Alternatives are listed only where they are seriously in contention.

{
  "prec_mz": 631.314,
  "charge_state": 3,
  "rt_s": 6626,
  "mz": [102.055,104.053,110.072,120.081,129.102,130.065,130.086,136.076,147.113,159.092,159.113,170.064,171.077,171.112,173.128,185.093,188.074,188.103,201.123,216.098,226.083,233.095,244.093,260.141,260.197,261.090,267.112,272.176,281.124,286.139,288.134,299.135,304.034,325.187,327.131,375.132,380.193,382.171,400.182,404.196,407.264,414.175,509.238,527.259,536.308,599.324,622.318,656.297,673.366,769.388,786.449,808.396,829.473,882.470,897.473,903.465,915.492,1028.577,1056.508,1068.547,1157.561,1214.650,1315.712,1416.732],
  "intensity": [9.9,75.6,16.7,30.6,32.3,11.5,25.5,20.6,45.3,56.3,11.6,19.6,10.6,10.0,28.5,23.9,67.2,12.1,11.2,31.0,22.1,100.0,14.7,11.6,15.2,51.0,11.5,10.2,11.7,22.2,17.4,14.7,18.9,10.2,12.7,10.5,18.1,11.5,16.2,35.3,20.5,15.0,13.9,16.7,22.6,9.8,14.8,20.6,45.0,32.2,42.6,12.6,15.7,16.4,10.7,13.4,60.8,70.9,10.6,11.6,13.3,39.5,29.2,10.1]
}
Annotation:
- 102.055: immonium E
- 104.053: immonium M
- 110.072: immonium H
- 120.081: immonium F
- 129.102: y1-H2O
- 130.086: y1-NH3
- 147.113: y1
- 159.092: immonium W
- 188.103: internal NT-CO
- 216.098: internal NT
- 226.083: internal EN-H2O
- 233.095: a2
- 244.093: internal EN
- 260.141: internal TW-CO
- 260.197: y2
- 261.090: b2
- 288.134: internal TW
- 375.132: b3
- 380.193: internal ELH
- 407.264: y3
- 414.175: internal HEF
- 509.238: internal ELHE
- 527.259: internal LHEF
- 536.308: y4
- 599.324: y9-NH3++
- 673.366: y5
- 786.449: y6
- 915.492: y7
- 1028.577: y8
- 1214.650: y9
- 1315.712: y10
Best match: MENTTTWLELHEFIK
Confidence: 0.99
Other contenders: none
Modified residues: none; Elemental formula: C86H130N20O26S; Calculated monoisotopic mass: 1890.9186 Da; Explained intensity: 63%; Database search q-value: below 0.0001; Protein's organism: Helicobacter cinaedi

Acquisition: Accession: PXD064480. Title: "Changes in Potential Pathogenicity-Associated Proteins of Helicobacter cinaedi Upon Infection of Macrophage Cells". The biological material was derived from Helicobacter cinaedi CCUG 18818 = ATCC BAA-847. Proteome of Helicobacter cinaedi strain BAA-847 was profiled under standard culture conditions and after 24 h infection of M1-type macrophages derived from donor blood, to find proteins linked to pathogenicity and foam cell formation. Proteolysis was carried out with trypsin. Data acquired on Q Exactive HF.